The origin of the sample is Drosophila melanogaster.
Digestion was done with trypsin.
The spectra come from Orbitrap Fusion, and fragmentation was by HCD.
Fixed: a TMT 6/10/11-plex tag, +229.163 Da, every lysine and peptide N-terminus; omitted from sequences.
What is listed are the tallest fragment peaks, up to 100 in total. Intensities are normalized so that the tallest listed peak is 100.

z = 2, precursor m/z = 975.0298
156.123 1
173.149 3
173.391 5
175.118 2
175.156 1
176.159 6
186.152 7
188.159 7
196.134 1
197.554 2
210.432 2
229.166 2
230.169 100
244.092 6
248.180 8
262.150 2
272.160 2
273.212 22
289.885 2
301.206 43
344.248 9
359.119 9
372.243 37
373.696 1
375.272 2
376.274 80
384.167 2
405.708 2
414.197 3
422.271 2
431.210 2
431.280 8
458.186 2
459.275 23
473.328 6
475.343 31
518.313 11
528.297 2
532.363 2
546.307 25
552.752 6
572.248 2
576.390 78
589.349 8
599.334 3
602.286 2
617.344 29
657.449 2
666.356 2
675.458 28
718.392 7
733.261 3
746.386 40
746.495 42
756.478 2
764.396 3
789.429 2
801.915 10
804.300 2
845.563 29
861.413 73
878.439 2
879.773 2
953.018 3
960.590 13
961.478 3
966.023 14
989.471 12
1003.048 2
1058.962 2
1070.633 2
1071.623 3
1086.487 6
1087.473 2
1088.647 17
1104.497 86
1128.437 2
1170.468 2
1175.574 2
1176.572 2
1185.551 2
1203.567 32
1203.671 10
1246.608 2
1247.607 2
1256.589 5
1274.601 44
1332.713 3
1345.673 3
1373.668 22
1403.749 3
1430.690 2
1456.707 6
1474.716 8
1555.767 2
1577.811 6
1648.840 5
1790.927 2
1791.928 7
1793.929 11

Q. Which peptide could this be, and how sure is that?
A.
#1 AASSAEDQDVAVTVK - near certain, 99%

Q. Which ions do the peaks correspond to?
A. 230.169 -> cleaved tag; 1104.497 -> b9; 376.274 -> y1; 576.390 -> y3; 861.413 -> b7; 1274.601 -> b11; 301.206 -> b1; 746.495 -> y5; 746.386 -> b6; 372.243 -> b2; 1203.567 -> b10; 475.343 -> y2; 617.344 -> b5; 845.563 -> y6; 675.458 -> y4; 546.307 -> b4; 459.275 -> b3; 273.212 -> a1; 1373.668 -> b12; 1088.647 -> y8; 966.023 -> p-18^2; 960.590 -> y7; 989.471 -> b8; 518.313 -> a4; 1203.671 -> y9; 359.119 -> internal DQD; 344.248 -> a2; 1474.716 -> b13; 431.280 -> a3; 589.349 -> a5; 718.392 -> a6; 1577.811 -> y13; 1086.487 -> b9-18; 244.092 -> internal DQ; 1456.707 -> b13-18; 1256.589 -> b11-18; 1648.840 -> y14; 1345.673 -> a12; 1071.623 -> y8-17; 414.197 -> internal QDVA; 1403.749 -> y11; 599.334 -> b5-18; 961.478 -> a8; 1332.713 -> y10; 528.297 -> b4-18; 1176.572 -> a10 isotope; 272.160 -> internal AVT; 458.186 -> internal DQDV; 1185.551 -> b10-18; 1175.574 -> a10; 1555.767 -> b14-18; 1247.607 -> a11 isotope; 1246.608 -> a11; 1070.633 -> y8-18; 657.449 -> y4-18; 1087.473 -> b9-17

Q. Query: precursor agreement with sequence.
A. The calculated m/z comes out at 975.0332, for an error of -3.5 ppm.

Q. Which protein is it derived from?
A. Uncharacterized protein, isoform D (Dmel\CG18304, M9PCE3), residues 124 to 138.